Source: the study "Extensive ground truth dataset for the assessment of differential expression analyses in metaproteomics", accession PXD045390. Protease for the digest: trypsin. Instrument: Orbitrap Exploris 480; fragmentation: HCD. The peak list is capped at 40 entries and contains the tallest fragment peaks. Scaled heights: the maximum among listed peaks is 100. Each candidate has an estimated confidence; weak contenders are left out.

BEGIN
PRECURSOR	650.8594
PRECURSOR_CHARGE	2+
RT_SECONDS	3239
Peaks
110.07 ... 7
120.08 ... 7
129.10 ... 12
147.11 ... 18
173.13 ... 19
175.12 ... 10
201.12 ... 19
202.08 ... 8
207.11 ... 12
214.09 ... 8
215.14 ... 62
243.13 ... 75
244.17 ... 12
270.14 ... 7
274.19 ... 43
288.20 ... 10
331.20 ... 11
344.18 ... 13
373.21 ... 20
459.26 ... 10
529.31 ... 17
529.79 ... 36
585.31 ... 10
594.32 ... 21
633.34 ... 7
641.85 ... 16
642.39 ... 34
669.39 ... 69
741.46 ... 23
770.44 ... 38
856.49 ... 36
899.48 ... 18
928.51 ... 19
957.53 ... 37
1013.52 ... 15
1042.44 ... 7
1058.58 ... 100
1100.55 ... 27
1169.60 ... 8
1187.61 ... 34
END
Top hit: IETTDVLRPEK 99%
Mass error: +0.6 ppm; Matched intensity: 57%; Bonds covered: 9 of 10; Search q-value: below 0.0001; Precursor neutral mass: 1299.704 Da; Residues whose order the peaks leave open: P9-E10
Identified fragments: 147.11 y1 | 373.21 y3 | 529.31 y4 | 642.39 y5 | 741.46 y6 | 856.49 y7 | 957.53 y8 | 1058.58 y9 | 529.79 y9²⁺ | 594.32 y10²⁺ | 243.13 b2 | 344.18 b3 | 928.51 b8 | 129.10 y1-H2O | 585.31 y10-H2O²⁺ | 215.14 a2 | 641.85 prec-H2O²⁺
Likely co-fragmented peptide: LSSNETPLGASPK/2 at m/z 650.83, with 201.12 b2 | 244.17 y2 | 331.20 y3 | 459.26 y5 | 669.39 y7 | 770.44 y8 | 899.48 y9 | 1013.52 y10 | 1100.55 y11